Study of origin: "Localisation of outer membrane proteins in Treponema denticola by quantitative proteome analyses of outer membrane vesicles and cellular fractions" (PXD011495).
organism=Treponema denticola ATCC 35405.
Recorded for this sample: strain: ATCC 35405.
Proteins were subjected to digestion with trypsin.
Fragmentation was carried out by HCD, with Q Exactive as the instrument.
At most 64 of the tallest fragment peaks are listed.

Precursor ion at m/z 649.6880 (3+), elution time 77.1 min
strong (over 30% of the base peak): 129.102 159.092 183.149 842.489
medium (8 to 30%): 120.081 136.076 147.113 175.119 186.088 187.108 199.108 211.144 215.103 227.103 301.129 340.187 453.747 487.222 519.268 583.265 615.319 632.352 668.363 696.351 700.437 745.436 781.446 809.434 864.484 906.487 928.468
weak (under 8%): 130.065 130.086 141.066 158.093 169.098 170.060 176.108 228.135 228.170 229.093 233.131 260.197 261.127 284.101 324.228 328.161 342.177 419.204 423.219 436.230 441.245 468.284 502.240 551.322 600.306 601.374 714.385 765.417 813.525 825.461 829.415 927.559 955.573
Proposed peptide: VDVKPEIM(+15.99)IPLIM(+15.99)NFR [very high]
PTMs: oxidation on M8 and oxidation on M13
Explained intensity: 52%
From protein: Pyruvate, phosphate dikinase (TDE_0844, Q73PF5)
Protein's organism: Treponema denticola
Measured neutral mass: 1946.042 Da
Peak annotations: 120.081 F immonium, 158.093 y1-NH3, 175.119 y1, 187.108 a2, 215.103 b2, 324.228 internal-IPL, 340.187 internal-PEI, 419.204 y3-NH3, 436.230 y3, 453.747 y7++, 468.284 internal-KPEI, 487.222 internal-PEIM(+15.99), 519.268 y4-CH4SO, 583.265 y4, 600.306 internal-PEIM(+15.99)I, 632.352 y5-CH4SO, 668.363 b6, 696.351 y5, 745.436 y6-CH4SO, 781.446 b7, 809.434 y6, 842.489 y7-CH4SO, 864.484 b8-CH4SO, 906.487 y7, 955.573 y8-CH4SO